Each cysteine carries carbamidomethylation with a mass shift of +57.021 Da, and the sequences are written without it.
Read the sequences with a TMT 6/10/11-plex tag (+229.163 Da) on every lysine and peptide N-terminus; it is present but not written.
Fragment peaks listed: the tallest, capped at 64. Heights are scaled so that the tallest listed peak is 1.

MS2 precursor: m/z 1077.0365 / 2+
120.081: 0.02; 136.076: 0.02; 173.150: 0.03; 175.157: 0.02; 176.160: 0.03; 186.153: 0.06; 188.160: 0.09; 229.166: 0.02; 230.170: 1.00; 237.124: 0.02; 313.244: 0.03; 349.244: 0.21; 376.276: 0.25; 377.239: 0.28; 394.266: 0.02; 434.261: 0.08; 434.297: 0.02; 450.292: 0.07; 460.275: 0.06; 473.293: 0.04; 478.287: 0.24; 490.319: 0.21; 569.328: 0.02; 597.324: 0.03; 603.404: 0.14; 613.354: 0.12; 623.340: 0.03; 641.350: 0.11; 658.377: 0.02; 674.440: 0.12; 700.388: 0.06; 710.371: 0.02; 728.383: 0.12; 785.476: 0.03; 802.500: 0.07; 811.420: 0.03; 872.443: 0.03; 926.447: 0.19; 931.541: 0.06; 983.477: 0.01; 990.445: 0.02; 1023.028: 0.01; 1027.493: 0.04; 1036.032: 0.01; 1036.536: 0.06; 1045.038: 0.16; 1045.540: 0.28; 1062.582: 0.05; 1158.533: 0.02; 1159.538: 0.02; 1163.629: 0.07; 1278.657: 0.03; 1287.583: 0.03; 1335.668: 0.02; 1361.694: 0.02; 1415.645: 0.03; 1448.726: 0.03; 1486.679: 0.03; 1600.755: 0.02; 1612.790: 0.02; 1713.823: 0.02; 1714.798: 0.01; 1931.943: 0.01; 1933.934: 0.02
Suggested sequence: FTYSM(+15.99)DTMEQALNK, 99%
Modifications: oxidation on M5; Calculated monoisotopic mass: 2152.0586 Da; Share of listed intensity explained: 85%; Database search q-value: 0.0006; Neutral mass: 2152.058 Da; Residues the ladder does not order: none
Interpreted peaks: 120.081 imm. F | 136.076 imm. Y | 230.170 cleaved tag | 349.244 a1 | 376.276 y1 | 377.239 b1 | 450.292 a2 | 460.275 b2-H2O | 473.293 y2-NH3 | 478.287 b2 | 490.319 y2 | 603.404 y3 | 613.354 a3 | 623.340 b3-H2O | 641.350 b3 | 674.440 y4 | 700.388 a4 | 710.371 b4-H2O | 728.383 b4 | 785.476 y5-NH3 | 802.500 y5 | 811.420 b5-CH4SO | 926.447 b6-CH4SO | 931.541 y6 | 990.445 b6 | 1027.493 b7-CH4SO | 1045.038 p-CH4SO 2+ | 1045.540 p-CH4SO 2+ M+1 | 1062.582 y7 | 1158.533 b8-CH4SO | 1159.538 b8-CH4SO M+1 | 1163.629 y8 | 1278.657 y9 | 1287.583 b9-CH4SO | 1361.694 y10-CH4SO | 1415.645 b10-CH4SO | 1448.726 y11-CH4SO | 1486.679 b11-CH4SO

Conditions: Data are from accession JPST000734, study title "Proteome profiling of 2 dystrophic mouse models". Source species: Mus musculus. The sample: strain: C57BL/6 background; material: tibialis anterior muscle; health: mixed: healthy and Duchenne muscular dystrophy models; time: 16 weeks of age; multiplexed genotypes: wild type, mdx, mdx52 (3 mice each); fraction: IEF fraction 39. Protein cleavage by trypsin. Mass spectrometer: Q Exactive. Fragmentation method: HCD.